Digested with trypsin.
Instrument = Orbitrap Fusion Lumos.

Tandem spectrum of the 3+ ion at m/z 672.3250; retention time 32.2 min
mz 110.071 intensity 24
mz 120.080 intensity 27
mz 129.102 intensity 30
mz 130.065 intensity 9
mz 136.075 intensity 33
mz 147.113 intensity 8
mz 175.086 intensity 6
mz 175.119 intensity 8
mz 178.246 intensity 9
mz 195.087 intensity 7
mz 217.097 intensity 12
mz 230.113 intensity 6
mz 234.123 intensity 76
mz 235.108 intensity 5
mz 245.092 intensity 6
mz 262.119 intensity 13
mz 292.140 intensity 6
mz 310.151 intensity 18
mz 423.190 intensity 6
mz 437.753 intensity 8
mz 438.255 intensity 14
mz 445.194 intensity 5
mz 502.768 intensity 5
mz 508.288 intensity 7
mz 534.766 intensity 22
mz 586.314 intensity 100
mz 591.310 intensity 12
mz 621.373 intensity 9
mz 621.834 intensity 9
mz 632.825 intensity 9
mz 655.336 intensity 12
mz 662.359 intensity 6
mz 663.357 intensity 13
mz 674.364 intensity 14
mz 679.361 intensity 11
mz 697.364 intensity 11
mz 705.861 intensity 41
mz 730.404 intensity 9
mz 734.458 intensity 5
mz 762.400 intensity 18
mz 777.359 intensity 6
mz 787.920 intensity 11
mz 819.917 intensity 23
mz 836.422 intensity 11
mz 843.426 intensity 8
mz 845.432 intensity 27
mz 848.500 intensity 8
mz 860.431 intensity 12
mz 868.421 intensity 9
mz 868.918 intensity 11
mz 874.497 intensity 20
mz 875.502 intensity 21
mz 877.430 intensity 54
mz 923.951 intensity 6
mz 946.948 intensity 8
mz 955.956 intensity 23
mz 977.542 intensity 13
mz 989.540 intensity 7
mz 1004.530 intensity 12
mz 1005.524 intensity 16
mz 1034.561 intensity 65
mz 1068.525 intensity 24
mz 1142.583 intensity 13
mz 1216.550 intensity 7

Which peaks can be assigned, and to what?
y1 147.113
y3 423.190
y9 1068.525
y9(2+) 534.766
y10(2+) 591.310
y11(2+) 655.336
y12(2+) 705.861
y13(2+) 762.400
y14(2+) 819.917
y15(2+) 877.430
b2 262.119
y1-H2O 129.102
y9-CH4SO 1004.530
y9-CH4SO(2+) 502.768
y13-CH4SO(2+) 730.404
y14-CH4SO(2+) 787.920
y15-CH4SO(2+) 845.432
y15-H2O(2+) 868.421
y15-NH3(2+) 868.918
b2-NH3 245.092
a2 234.123
DDLT internal 445.194
Imm-H 110.071
Imm-F 120.080

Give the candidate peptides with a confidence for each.
NFDDLTQIPRPTGHM(+15.99)EK
Assignment confidence: 0.99
Likely interfering peptide: TAHGENLLLGYR, charge 2, m/z 672.35; its peaks: y1 175.119, b3 310.151, y4 508.288, y5 621.373, y6 734.458, b8 836.422, y7 848.500, y8 977.542, y9 1034.561